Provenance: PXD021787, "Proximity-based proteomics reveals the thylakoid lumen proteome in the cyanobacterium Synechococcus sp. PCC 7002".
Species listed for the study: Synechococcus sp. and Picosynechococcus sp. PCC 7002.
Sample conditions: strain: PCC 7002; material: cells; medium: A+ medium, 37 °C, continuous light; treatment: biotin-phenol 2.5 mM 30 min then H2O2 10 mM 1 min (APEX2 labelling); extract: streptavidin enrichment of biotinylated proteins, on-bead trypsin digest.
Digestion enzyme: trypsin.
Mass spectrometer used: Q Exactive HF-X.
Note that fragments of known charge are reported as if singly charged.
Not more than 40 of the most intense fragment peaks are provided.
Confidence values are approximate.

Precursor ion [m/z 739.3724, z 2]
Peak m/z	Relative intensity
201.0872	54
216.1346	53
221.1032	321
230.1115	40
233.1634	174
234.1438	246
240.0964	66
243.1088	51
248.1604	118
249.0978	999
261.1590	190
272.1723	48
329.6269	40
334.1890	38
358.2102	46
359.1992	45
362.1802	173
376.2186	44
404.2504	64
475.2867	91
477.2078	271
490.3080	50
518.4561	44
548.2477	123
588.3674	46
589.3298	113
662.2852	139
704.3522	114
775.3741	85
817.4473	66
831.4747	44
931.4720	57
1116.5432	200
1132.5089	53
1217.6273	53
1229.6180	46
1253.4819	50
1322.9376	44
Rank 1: [Gln->pyro-Glu]-QHIDANLNNAGISK
Conf.: 0.99
Modified residues: cyclisation to pyroglutamate on the N-terminus
Mass error: -1.3 ppm
Precursor neutral mass: 1476.730 Da
Order not fixed by the main ion series: Q1-H2, G11-I12, S13-K14
Peak identities:
mz,ion
234.1438,y2+
404.2504,y4+
475.2867,y5+
589.3298,y6+
249.0978,b2+
362.1802,b3+
477.2078,b4+
548.2477,b5+
662.2852,b6+
775.3741,b7+
216.1346,y2-H2O+
221.1032,a2+
334.1890,a3+
243.1088,internal NAG